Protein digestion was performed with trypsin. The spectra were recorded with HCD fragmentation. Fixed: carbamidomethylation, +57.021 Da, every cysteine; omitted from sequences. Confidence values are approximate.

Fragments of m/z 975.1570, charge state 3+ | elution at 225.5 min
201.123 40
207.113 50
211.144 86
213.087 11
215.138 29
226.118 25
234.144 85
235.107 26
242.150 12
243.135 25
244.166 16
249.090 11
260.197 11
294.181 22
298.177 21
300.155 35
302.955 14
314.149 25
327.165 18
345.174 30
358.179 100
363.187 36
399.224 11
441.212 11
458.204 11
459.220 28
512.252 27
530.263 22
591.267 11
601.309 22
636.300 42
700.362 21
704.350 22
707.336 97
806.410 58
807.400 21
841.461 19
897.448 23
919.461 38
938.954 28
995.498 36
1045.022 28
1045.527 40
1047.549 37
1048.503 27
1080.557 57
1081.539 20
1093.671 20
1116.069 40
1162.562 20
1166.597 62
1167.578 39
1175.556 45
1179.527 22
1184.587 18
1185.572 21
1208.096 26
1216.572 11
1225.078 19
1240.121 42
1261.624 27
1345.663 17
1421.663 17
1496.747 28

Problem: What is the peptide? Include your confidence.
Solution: {"FSPLM[Oxidation]TAAVLGTRGEDVDQLVACIESK": 0.99}

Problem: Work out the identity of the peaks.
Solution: [(358.179, "int. PLM[Oxidation]"), (707.336, "y6"), (211.144, "int. PL"), (234.144, "y2"), (1166.597, "y22^2"), (806.410, "y7"), (1080.557, "y20^2"), (207.113, "a2"), (1240.121, "y23^2"), (636.300, "y5"), (1116.069, "y21^2"), (1045.527, "y19^2 iso1"), (1047.549, "b10"), (363.187, "y3"), (995.498, "y18^2"), (345.174, "y3-18"), (215.138, "int. IE-28"), (1045.022, "y19^2"), (938.954, "b18^2"), (1261.624, "y11"), (235.107, "b2"), (243.135, "int. IE"), (314.149, "b3-18"), (530.263, "int. PLM[Oxidation]TA"), (298.177, "int. SPL"), (700.362, "b7-64"), (1162.562, "y10"), (1345.663, "b25^2"), (242.150, "int. QL"), (249.090, "int. M[Oxidation]T")]

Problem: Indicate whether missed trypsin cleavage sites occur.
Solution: The count is 1, after R13.

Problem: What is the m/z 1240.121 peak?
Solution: At m/z 1240.121 the ion is y23^2, which denotes the last 23 residues (MTAAVLGTRGEDVDQLVACIESK), charge 2+.